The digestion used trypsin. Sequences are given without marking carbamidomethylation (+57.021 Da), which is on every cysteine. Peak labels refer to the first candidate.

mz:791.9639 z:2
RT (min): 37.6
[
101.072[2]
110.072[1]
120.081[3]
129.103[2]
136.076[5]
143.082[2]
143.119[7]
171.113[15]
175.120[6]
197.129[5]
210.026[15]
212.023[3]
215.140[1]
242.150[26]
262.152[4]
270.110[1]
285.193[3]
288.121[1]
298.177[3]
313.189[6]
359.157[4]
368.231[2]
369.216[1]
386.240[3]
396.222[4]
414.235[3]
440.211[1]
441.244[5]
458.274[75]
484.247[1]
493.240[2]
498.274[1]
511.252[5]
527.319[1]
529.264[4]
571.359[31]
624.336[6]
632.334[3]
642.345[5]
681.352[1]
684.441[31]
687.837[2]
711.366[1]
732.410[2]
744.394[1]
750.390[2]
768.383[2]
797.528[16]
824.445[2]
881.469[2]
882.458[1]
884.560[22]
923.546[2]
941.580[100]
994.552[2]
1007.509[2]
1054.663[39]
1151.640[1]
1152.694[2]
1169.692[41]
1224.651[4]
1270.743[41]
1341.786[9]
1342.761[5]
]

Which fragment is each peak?
  175.120 y1+ +R
  262.152 y2+ +S
  458.274 y4+ +PV
  571.359 y5+ +L
  684.441 y6+ +L
  797.528 y7+ +L
  884.560 y8+ +S
  941.580 y9+ +G
  1054.663 y10+ +L
  1169.692 y11+ +D
  1270.743 y12+ +T
  1341.786 y13+ +A
  171.113 b2+ +GL
  242.150 b3+ +A
  313.189 b4+ +A
  414.235 b5+ +T
  529.264 b6+ +D
  642.345 b7+ +L
  441.244 y4-NH3+
  396.222 b5-H2O+
  511.252 b6-H2O+
  624.336 b7-H2O+
  681.352 b8-H2O+
  768.383 b9-H2O+
  881.469 b10-H2O+
  994.552 b11-H2O+
  143.119 a2+
  285.193 a4+
  386.240 a5+
  143.082 int AA
  197.129 int PV
  270.110 int ATD-H2O
  288.121 int ATD
  359.157 int AATD

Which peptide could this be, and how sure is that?
#1 GLAATDLGSLLLPVSR (confidence 0.99)

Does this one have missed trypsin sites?
Zero missed sites.

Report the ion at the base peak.
The ion y9+ accounts for m/z 941.580: the last 9 residues (GSLLLPVSR), charge 1+.

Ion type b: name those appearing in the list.
b2, b3, b4, b5, b6 and b7.